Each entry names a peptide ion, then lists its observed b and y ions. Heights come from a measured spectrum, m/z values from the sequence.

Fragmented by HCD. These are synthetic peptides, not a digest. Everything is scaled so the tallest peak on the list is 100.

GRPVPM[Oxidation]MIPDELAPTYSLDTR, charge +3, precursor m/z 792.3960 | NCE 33
156.095 1 b3++
175.119 5 y1
214.130 2 b2
254.156 4 b5++
276.167 36 y2
327.673 13 b6++
391.194 2 y3
393.193 10 b7++
410.251 7 b4
428.214 1 y7++
449.736 7 b8++
476.740 14 y8++
498.262 3 b9++
504.278 2 y4
507.304 1 b5
512.259 1 y9++
555.775 1 b10++
591.310 9 y5
620.297 6 b11++
654.339 13 b6
676.839 2 b12++
712.357 2 b13++
739.362 2 y13++
754.373 15 y6
785.380 20 b7
855.421 14 y7
898.464 35 b8
952.473 100 y8
983.468 1 y17++
1023.511 21 y9
1110.543 4 b10
1136.595 5 y10
1239.586 16 b11
1265.637 4 y11
1352.670 3 b12
1380.664 2 y12
1423.707 8 b13
1477.717 27 y13

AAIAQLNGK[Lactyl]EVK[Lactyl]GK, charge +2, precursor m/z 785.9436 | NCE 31
143.081 13 b2
147.113 44 y1
204.134 28 y2
256.166 58 b3
327.203 100 b4
404.250 27 y3
455.261 14 b5
470.267 9 b9++
503.319 19 y4
568.345 5 b6
632.361 13 y5
658.364 2 y11++
682.388 1 b7
750.425 2 y13++
832.477 6 y6
889.499 17 y7
1003.542 2 y8

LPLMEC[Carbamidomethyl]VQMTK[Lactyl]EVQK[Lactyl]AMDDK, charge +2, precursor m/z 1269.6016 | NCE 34
147.113 22 y1
211.144 100 b2
262.140 34 y2
324.228 40 b3
377.167 23 y3
508.207 33 y4
579.244 46 y5
584.311 17 b5
779.360 41 y6
907.419 34 y7
1006.487 16 y8
1135.530 16 y9
1335.646 16 y10
1436.694 29 y11
1695.793 14 y13

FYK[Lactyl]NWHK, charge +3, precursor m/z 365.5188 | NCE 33
142.589 2 y2++
147.113 57 y1
284.172 100 y2
311.139 5 b2
392.709 29 y5++
470.251 28 y3
474.240 10 y6++
511.255 6 b3
584.294 56 y4
784.410 50 y5

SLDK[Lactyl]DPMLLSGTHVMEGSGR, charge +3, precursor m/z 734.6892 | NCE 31
175.119 74 y1
201.123 57 b2
232.140 13 y2
253.122 12 y5++
316.150 62 b3
319.172 2 y3
376.194 25 y4
436.706 1 y8++
486.739 7 b8++
505.237 14 y5
515.740 1 y10++
516.266 33 b4
559.256 30 y11++
615.308 2 b11++
615.798 2 y12++
631.293 9 b5
636.277 48 y6
672.340 36 y13++
786.387 100 y15++
843.901 23 y16++
859.387 7 b7
872.404 38 y8
942.448 16 b17++
943.959 1 y17++
972.471 7 b8
973.452 31 y9
1001.472 8 y18++
1030.474 42 y10
1117.505 47 y11
1230.590 30 y12
1343.674 7 y13
1474.714 5 y14
1571.767 3 y15

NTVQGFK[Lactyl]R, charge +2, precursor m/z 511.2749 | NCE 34
175.119 21 y1
216.098 32 b2
315.166 8 b3
354.195 3 y5++
375.235 7 y2
522.303 8 y3
579.325 69 y4
707.383 100 y5
806.452 60 y6
907.500 4 y7

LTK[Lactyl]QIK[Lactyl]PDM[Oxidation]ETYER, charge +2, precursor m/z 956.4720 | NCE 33
175.119 21 y1
215.139 3 b2
304.162 5 y2
415.255 14 b3
467.225 7 y3
543.314 31 b4
568.273 7 y4
628.777 3 y9++
656.398 7 b5
697.315 3 y5
844.351 12 y6
856.514 3 b6
959.378 4 y7
1056.430 100 y8
1256.546 32 y9
1369.630 18 y10
1497.689 8 y11

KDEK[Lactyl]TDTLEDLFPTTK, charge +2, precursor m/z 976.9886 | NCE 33
147.113 18 y1
244.129 11 b2
248.160 25 y2
349.208 6 y3
373.172 8 b3
446.261 100 y4
573.288 11 b4
593.329 15 y5
624.286 3 b10++
674.336 4 b5
706.413 7 y6
789.362 11 b6
821.440 6 y7
890.410 6 b7
1003.494 6 b8
1063.567 6 y9
1164.615 5 y10
1247.564 26 b10
1279.642 10 y11
1360.648 14 b11
1380.689 15 y12
1507.716 20 b12

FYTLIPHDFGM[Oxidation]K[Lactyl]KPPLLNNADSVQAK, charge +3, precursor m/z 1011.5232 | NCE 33
147.113 16 y1
218.150 10 y2
311.139 39 b2
346.208 15 y3
412.187 64 b3
525.271 29 b4
532.309 29 y5
647.336 8 y6
683.870 35 y13++
747.917 9 y14++
832.416 12 y8
946.459 17 y9
1023.538 14 y18++
1059.543 14 y10
1149.581 13 y20++
1198.107 39 y21++
1269.680 14 y12
1366.733 100 y13